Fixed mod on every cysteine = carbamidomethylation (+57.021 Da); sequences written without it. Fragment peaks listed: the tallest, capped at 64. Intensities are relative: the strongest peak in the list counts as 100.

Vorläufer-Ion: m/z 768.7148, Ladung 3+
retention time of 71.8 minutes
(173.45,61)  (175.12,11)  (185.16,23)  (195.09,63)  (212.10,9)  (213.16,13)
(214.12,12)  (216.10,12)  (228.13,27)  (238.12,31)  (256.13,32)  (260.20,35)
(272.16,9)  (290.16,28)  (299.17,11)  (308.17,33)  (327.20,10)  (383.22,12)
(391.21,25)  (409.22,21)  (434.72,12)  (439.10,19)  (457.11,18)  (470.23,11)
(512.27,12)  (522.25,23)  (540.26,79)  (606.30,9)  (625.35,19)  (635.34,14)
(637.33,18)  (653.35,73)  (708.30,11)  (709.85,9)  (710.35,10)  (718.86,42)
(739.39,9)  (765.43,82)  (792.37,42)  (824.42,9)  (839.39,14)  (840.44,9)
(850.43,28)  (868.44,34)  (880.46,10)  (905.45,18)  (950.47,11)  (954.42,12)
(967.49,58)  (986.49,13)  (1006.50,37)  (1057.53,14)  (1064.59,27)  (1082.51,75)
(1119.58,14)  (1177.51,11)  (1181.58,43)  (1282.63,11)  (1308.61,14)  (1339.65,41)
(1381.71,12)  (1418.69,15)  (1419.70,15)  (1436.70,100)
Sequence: HGITMLNTPGTVDSDYRGELK
ID confidence: high, 99%
PTMs: none; Theoretical neutral mass: 2303.1216 Da; Intensity explained: 71%; Cleavages seen: 14 of 20; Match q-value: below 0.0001; From protein: Deoxyuridine 5'-triphosphate nucleotidohydrolase (dut, Q8RER7); Stretches of unproven order: H1-G2, N7-T8, Y16-E19, L20-K21
Annotated peaks:
195.09: b2
216.10: int(NT)
228.13: int(LN)
238.12: int(TPG-18)
256.13: int(TPG)
260.20: y2
272.16: int(GIT)
290.16: b3-18
308.17: b3
383.22: y6^2+
391.21: b4-18
409.22: b4
434.72: b8^2+
470.23: int(PGTVD)
512.27: a5
522.25: b5-18
540.26: b5
625.35: a6
635.34: b6-18
653.35: b6
709.85: y13-18^2+
710.35: y13-17^2+
718.86: y13^2+
765.43: y6
840.44: a8
850.43: b8-18
868.44: b8
880.46: y7
950.47: y8-17
967.49: y8
1082.51: y9
1181.58: y10
1282.63: y11
1339.65: y12
1418.69: y13-18
1419.70: y13-18 isotope
1436.70: y13

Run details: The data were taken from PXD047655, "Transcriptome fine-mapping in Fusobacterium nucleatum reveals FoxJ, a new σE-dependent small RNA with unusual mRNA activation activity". Taxonomy: Fusobacterium nucleatum subsp. nucleatum ATCC 23726. Conditions of this sample: strain: ATCC 23726; material: cells; genome: NZ_CP028109.1. The digestion used trypsin. Note that the data were acquired on Orbitrap Fusion with HCD fragmentation.